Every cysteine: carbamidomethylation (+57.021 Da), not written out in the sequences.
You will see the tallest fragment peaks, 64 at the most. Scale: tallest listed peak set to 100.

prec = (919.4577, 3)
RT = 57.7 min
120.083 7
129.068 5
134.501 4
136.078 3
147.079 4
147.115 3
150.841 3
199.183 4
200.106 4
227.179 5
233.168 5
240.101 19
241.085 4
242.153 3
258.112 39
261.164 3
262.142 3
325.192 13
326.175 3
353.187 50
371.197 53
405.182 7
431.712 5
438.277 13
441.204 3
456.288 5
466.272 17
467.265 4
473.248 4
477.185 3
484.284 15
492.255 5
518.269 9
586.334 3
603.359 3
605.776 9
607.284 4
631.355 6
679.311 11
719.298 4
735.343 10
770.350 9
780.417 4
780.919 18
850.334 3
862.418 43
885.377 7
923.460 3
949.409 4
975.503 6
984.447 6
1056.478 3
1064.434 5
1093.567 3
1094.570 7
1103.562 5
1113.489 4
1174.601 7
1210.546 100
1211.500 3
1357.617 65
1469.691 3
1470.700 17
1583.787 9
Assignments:
862.42  y7
431.71  y7 2+
975.50  y8
1103.56  y9
1174.60  y10
1056.48  b9
1469.69  b13
735.34  b13 2+
120.08  F immonium
Best candidate: MMM(+15.99)IDHPAILDQGIAQIPAEFNER
Match confidence: 45%
Could also be: MM(+15.99)MIDHPAILDQGIAQIPAEFNER (20%); M(+15.99)MMIDHPAILDQGIAQIPAEFNER (20%)
Protein match: Sugar-phosphatase (CKN69_08845, A0A7Z8CZP3)

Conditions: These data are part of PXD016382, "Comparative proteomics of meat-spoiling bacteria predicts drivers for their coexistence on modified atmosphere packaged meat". Sample conditions: material: bacterial cells; medium: meat simulation medium; time: exponential growth phase. Proteins were subjected to digestion with trypsin. How were the spectra acquired? On Q Exactive HF-X, using HCD.